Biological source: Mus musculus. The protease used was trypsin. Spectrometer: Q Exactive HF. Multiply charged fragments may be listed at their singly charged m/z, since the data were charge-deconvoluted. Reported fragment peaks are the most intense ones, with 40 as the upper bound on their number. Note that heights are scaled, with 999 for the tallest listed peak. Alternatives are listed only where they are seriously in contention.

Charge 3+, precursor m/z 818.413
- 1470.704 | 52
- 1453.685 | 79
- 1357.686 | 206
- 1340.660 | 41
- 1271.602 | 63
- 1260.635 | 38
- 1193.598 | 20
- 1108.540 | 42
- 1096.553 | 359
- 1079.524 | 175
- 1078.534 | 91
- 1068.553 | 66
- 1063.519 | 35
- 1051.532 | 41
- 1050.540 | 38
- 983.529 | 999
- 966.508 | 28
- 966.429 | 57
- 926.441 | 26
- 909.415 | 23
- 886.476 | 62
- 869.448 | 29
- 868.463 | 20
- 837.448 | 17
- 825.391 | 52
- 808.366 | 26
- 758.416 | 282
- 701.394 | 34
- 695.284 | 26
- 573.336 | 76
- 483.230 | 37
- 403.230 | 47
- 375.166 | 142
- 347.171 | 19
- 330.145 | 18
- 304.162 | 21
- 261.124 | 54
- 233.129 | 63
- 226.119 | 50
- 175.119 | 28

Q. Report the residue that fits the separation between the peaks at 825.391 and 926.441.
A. The gap is 101.050, which matches threonine (T), residue mass 101.048.

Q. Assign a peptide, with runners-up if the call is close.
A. QMDVTHLTGLPYNPQGQGIVER
Estimated confidence: 99%

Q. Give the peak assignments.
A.
175.119: y(1)
226.119: internal-PQ
233.129: internal-PY-CO
261.124: internal-PY
304.162: y(2)
375.166: internal-PYN
403.230: y(3)
483.230: b(9)-H2O++
573.336: y(5)
695.284: b(6)-NH3
701.394: y(6)
758.416: y(7)
808.366: b(7)-NH3
825.391: b(7)
868.463: y(8)-H2O
869.448: y(8)-NH3
886.476: y(8)
909.415: b(8)-NH3
926.441: b(8)
966.429: b(9)-NH3
966.508: y(9)-NH3
983.529: y(9)
1068.553: a(10)
1078.534: b(10)-H2O
1079.524: b(10)-NH3
1096.553: b(10)
1193.598: b(11)
1260.635: y(11)
1340.660: y(12)-NH3
1357.686: y(12)
1453.685: b(13)-NH3
1470.704: b(13)

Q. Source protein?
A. IgE-binding protein (Iap, P03975), residues 457 to 478 (not unique: other genes encoding it, 7).

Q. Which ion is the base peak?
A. m/z 983.529 corresponds to y(9), i.e. the last 9 residues (PQGQGIVER), charge 1+.

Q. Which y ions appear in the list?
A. y1, y2, y3, y5, y6, y7, y8, y9, y11 and y12.